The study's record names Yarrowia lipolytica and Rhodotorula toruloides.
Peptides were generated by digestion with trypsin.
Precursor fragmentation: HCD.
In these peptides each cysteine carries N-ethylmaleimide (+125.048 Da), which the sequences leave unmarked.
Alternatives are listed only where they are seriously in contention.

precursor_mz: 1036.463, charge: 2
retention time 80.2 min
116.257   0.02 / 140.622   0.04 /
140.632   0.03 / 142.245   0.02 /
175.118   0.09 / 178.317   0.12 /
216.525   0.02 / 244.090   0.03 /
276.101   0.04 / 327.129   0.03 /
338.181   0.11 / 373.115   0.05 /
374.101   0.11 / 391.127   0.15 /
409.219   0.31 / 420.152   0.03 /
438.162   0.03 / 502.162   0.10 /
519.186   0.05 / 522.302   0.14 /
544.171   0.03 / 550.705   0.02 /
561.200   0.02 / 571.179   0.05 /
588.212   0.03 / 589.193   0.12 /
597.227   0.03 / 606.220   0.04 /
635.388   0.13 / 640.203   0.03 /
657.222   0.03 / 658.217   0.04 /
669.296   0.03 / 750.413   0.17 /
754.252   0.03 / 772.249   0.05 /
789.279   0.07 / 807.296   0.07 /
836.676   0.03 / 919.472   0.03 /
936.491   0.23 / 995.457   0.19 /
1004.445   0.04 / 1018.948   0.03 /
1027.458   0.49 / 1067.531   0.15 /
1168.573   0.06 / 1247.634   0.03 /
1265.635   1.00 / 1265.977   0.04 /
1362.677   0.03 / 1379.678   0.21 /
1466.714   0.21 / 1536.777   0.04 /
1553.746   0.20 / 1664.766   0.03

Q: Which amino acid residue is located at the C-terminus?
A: That is arginine (R).

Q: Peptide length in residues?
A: Its length is 17 residues.

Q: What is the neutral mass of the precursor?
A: 2070.911 Da, which is the difference m/z − 1.00728 multiplied by 2.

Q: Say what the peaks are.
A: 175.12 [y1], 244.09 [b2], 276.10 [int M[+15.9949]Q], 327.13 [b3-CH4SO], 338.18 [y2], 373.12 [b3-H2O], 374.10 [b3-NH3], 391.13 [b3], 409.22 [y3], 502.16 [b4-NH3], 519.19 [b4], 522.30 [y4], 588.21 [b5-H2O], 589.19 [b5-NH3], 606.22 [b5], 635.39 [y5], 750.41 [y6], 789.28 [b7-H2O], 807.30 [b7], 919.47 [y7-NH3], 936.49 [y7], 1027.46 [p-H2O^2], 1067.53 [y8], 1168.57 [y9], 1247.63 [y10-H2O], 1265.64 [y10], 1379.68 [y11], 1466.71 [y12], 1553.75 [y13], 1664.77 [y14-NH3]

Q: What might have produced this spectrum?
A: QDM[+15.9949]QSSNPTMWDIIAYR (near certain)